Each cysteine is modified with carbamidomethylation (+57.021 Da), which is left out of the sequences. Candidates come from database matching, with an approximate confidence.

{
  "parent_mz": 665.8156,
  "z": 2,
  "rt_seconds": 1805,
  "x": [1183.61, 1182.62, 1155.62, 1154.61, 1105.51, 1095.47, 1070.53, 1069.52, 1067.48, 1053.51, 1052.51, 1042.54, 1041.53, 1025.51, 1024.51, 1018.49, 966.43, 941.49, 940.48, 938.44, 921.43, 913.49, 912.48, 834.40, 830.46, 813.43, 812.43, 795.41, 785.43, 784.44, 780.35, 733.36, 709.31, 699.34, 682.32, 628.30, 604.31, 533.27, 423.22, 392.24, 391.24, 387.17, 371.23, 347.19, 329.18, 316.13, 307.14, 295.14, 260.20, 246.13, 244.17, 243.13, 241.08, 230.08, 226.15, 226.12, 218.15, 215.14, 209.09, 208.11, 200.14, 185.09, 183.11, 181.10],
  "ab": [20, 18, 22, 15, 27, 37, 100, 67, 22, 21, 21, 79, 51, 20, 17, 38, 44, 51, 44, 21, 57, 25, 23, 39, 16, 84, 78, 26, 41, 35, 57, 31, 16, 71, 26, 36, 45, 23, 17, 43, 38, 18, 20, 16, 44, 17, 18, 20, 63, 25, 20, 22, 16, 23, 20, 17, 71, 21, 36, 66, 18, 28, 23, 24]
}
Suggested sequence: QPSPSTEAWEAK
Reliability: almost certain
Also possible: n/a
PTMs: none
Monoisotopic mass: 1329.6201 Da
Precursor mass error: -2.6 ppm
Share of listed intensity explained: 33%
Residues whose order the peaks leave open: Q1-P2, A11-K12
What each peak is: y2-H2O (200.14); b2-H2O (208.11); b2-NH3 (209.09); y2 (218.15); b2 (226.12); b3-H2O (295.14); y3-H2O (329.18); y3 (347.19); int EAW (387.17); y4 (533.27); y5 (604.31); b7-H2O (709.31); y6 (733.36); b8-H2O (780.35); y7 (834.40); y8 (921.43); b9-H2O (966.43); y9 (1018.49); b10-H2O (1095.47); y10 (1105.51)
Likely interfering peptide: QVRDEALQELK (2+), giving y2 (260.20); b5 (628.30); b6 (699.34); b7 (812.43); y7 (830.46); b8 (940.48); b10 (1182.62)

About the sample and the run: Source organism: Leishmania mexicana MHOM/GT/2001/U1103. Sample details: strain: MHOM/GT/2001/U1103 Cas9 T7; material: flagellar skeletons (axonemes) of promastigotes; genotype: parental (Cas9 T7); extract: detergent- and salt-insoluble flagellar skeleton fraction. Digestion was done with trypsin. Precursors were fragmented using HCD; instrument: Q Exactive.